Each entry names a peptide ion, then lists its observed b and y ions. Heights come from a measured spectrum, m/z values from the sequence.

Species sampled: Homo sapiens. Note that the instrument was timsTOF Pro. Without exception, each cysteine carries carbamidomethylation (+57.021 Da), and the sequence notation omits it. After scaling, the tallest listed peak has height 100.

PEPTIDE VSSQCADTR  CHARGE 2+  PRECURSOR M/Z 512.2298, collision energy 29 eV
462.231 [100.0] [y4],
622.261 [46.1] [y5],
750.320 [60.2] [y6],
837.352 [98.4] [y7],
924.384 [64.1] [y8]

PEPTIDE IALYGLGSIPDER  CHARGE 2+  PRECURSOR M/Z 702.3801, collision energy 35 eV
516.241 [39.6] [y4],
518.297 [50.2] [b5],
773.379 [100.0] [y7],
943.484 [20.3] [y9],
1106.548 [31.5] [y10],
1219.632 [16.7] [y11]

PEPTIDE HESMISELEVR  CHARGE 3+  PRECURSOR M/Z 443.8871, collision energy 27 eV
354.141 [100.0] [b3],
403.230 [37.0] [y3],
485.181 [66.4] [b4],
516.314 [36.1] [y4],
598.265 [40.9] [b5],
645.357 [44.7] [y5],
732.389 [57.7] [y6]

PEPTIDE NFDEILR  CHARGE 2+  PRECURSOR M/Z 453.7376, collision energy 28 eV
288.203 [31.3] [y2],
401.287 [37.5] [y3],
530.330 [32.4] [y4],
645.357 [100.0] [y5],
792.425 [15.8] [y6]

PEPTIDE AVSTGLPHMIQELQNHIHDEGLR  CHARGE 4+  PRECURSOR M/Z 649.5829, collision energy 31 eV
258.145 [45.3] [b3],
359.193 [97.1] [b4],
474.267 [78.4] [y4],
545.773 [100.0] [y9 2+],
589.294 [53.2] [y5],
666.344 [86.3] [y11 2+],
726.353 [62.6] [y6],
851.437 [67.6] [y14 2+],
976.496 [46.8] [y8],
985.487 [65.5] [y16 2+],
1034.013 [6.5] [y17 2+],
1090.539 [46.0] [y9]

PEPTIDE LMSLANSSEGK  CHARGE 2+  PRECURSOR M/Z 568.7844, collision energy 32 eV
333.177 [44.2] [y3],
420.209 [38.8] [y4],
507.241 [34.0] [y5],
621.284 [15.1] [y6],
692.321 [37.4] [y7],
804.392 [34.5] [b8],
805.405 [25.2] [y8],
892.437 [100.0] [y9],
933.435 [29.1] [b9],
1023.478 [40.8] [y10]

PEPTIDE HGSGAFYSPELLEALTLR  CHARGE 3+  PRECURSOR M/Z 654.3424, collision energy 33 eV
410.178 [48.9] [b5],
502.335 [51.9] [y4],
557.247 [63.7] [b6],
573.372 [60.0] [y5],
577.843 [73.3] [y10 2+],
630.306 [51.1] [b12 2+],
702.414 [100.0] [y6],
720.310 [65.2] [b7],
807.342 [71.9] [b8],
815.499 [59.3] [y7],
928.583 [15.6] [y8],
1033.437 [25.2] [b10],
1146.521 [58.5] [b11],
1154.678 [74.8] [y10],
1259.605 [17.8] [b12]

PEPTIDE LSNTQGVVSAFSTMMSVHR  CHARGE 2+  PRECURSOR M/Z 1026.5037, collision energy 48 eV
416.214 [80.0] [b4],
498.278 [75.2] [y4],
544.273 [100.0] [b5],
601.294 [63.2] [b6],
629.319 [59.2] [y5],
700.362 [68.8] [b7],
760.359 [46.4] [y6],
799.431 [50.4] [b8],
861.407 [47.2] [y7],
948.439 [40.8] [y8],
1095.507 [36.8] [y9],
1104.568 [60.0] [b11],
1166.545 [96.0] [y10],
1253.577 [66.4] [y11],
1352.645 [75.2] [y12],
1451.713 [39.2] [y13],
1508.735 [16.0] [y14],
1636.793 [68.8] [y15]

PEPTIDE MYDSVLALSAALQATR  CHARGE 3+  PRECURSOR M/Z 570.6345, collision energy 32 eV
347.204 [36.7] [y3],
410.138 [22.1] [b3],
475.262 [26.6] [y4],
497.170 [15.1] [b4],
588.346 [72.9] [y5],
596.238 [72.4] [b5],
659.383 [100.0] [y6],
709.323 [20.6] [b6],
730.421 [38.2] [y7],
780.360 [57.8] [b7],
817.453 [32.7] [y8],
930.537 [20.6] [y9],
1001.574 [61.8] [y10]

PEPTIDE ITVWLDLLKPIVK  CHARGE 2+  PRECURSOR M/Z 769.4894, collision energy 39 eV
359.265 [61.3] [y3],
456.318 [49.5] [y4],
500.287 [79.6] [b4],
697.497 [29.0] [y6],
841.482 [83.9] [b7],
925.608 [55.9] [y8],
1038.692 [100.0] [y9]

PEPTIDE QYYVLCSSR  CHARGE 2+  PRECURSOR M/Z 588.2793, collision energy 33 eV
455.193 [27.3] [b3],
509.214 [21.6] [y4],
622.298 [36.4] [y5],
721.366 [54.9] [y6],
884.429 [100.0] [y7],
1047.493 [2.1] [y8]

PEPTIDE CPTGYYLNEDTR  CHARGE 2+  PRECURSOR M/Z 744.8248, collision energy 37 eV
258.091 [28.4] [b2],
276.167 [36.5] [y2],
359.138 [42.2] [b3],
391.194 [33.2] [y3],
579.223 [51.2] [b5],
634.279 [30.3] [y5],
742.286 [28.0] [b6],
747.363 [100.0] [y6],
855.371 [26.5] [b7],
910.427 [49.3] [y7],
969.413 [26.1] [b8],
1073.490 [29.9] [y8],
1130.511 [30.3] [y9],
1231.559 [37.0] [y10]